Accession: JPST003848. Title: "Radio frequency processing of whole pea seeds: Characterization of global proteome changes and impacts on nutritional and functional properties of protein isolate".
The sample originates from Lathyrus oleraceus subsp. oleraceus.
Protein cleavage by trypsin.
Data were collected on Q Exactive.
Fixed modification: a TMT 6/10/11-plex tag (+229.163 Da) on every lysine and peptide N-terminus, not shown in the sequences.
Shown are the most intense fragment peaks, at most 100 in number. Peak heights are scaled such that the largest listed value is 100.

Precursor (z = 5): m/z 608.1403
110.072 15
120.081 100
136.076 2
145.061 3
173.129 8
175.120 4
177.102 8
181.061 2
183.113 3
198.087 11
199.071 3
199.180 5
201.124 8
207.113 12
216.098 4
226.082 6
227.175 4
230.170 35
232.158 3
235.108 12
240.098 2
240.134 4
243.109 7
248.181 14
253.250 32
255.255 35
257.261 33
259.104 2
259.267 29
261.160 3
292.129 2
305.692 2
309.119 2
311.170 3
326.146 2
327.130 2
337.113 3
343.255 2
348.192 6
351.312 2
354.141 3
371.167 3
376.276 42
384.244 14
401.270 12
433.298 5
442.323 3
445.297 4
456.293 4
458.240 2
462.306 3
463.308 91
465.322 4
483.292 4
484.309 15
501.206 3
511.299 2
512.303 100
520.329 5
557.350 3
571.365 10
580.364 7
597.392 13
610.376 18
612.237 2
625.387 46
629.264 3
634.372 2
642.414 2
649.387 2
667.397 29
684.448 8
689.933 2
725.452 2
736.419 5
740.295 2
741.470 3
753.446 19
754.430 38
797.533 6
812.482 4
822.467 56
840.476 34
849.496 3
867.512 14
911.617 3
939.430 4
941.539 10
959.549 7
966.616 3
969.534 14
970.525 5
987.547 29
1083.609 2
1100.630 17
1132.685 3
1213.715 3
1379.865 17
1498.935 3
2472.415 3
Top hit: PGQIQSFLLSGNQNQQSILSGFSK (confidence 0.50); PGQLQSFLLSGNQNQQSILSGFSK (confidence 0.50)
Leucine and isoleucine cannot be told apart here.
Neutral mass: 3035.665 Da
Annotation (best match): 120.081 imm. F; 145.061 internal SG; 173.129 internal LS-CO; 183.113 internal LS-H2O; 198.087 internal QS-H2O; 199.180 internal LL-CO; 201.124 internal LS; 207.113 internal SF-CO; 216.098 internal QS; 227.175 internal LL; 230.170 intact tag; 232.158 y2^2; 235.108 internal SF; 243.109 internal NQ; 259.104 internal SGN; 261.160 internal FL; 292.129 internal SGF; 305.692 y3^2; 348.192 internal SFL; 371.167 internal QNQ; 376.276 y1; 384.244 b2; 445.297 y2-H2O; 463.308 y2; 484.309 a3; 512.303 b3; 597.392 a4; 610.376 y3; 625.387 b4; 649.387 y4-H2O; 667.397 y4; 725.452 a5; 736.419 b5-NH3; 753.446 b5; 754.430 y5; 812.482 a6; 822.467 b6-H2O; 840.476 b6; 849.496 y6-H2O; 867.512 y6; 959.549 a7; 969.534 b7-H2O; 970.525 b7-NH3; 987.547 b7; 1083.609 b8-NH3; 1100.630 b8; 1213.715 b9